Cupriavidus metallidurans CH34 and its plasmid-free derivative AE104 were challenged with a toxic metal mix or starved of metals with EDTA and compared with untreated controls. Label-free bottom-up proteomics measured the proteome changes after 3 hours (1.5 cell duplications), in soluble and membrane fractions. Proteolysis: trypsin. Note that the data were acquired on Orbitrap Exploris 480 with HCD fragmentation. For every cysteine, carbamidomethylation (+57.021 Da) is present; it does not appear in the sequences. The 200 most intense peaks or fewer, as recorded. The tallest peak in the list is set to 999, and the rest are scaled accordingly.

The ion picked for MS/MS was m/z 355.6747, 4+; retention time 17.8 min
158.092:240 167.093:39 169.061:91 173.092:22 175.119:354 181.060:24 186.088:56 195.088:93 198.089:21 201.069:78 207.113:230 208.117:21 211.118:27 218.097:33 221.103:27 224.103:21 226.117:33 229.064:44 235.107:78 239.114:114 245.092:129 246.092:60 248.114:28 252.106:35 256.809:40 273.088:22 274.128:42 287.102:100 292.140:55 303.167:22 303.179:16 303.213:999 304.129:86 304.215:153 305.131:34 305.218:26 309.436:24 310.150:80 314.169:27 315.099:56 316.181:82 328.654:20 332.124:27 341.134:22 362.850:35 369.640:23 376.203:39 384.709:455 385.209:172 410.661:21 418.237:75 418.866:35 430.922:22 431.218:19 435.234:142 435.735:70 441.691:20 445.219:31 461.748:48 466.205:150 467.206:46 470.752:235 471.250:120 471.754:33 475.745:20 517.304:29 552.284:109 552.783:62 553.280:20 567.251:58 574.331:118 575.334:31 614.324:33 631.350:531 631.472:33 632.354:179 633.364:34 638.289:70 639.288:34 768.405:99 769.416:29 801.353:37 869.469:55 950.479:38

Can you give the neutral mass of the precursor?
In daltons, 1418.670, from (m/z − 1.00728) × 4.

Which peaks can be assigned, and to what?
158.092	y(1)-NH3
167.093	internal HG-CO
173.092	internal AT
175.119	y(1)
186.088	internal NA
195.088	internal HG
207.113	internal AY-CO
208.117	internal AY-CO isotope
211.118	y(6)(3+)
218.097	a(2)
221.103	internal TH-H2O
229.064	b(2)-NH3
235.107	internal AY
239.114	internal TH
246.092	b(2)
256.809	y(7)(3+)
292.140	internal ATH-H2O
303.213	y(2)
304.215	y(2) isotope
305.218	y(2) 2nd isotope
310.150	internal ATH
314.169	y(9)(3+)
316.181	y(6)(2+)
376.203	y(7)-NH3(2+)
384.709	y(7)(2+)
385.209	y(7)(2+) isotope
418.237	y(3)
435.234	y(8)(2+)
435.735	y(8)(2+) isotope
461.748	y(9)-H2O(2+)
470.752	y(9)(2+)
471.250	y(9)(2+) isotope
471.754	y(9)(2+) 2nd isotope
517.304	y(4)
552.284	y(10)(2+)
552.783	y(10)(2+) isotope
574.331	y(5)
575.334	y(5) isotope
614.324	y(6)-NH3
631.350	y(6)
632.354	y(6) isotope
768.405	y(7)
869.469	y(8)

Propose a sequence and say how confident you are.
MNAYATHGGVDKR (prob. 0.99)

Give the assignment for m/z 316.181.
Identity of m/z 316.181: y(6)(2+) - the last 6 residues (GGVDKR), charge 2+.

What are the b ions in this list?
b2.

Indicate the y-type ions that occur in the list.
y1, y2, y3, y4, y5, y6, y7, y8, y9 and y10.

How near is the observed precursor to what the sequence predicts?
The mass error is -2.0 ppm, as the calculated m/z is 355.6754.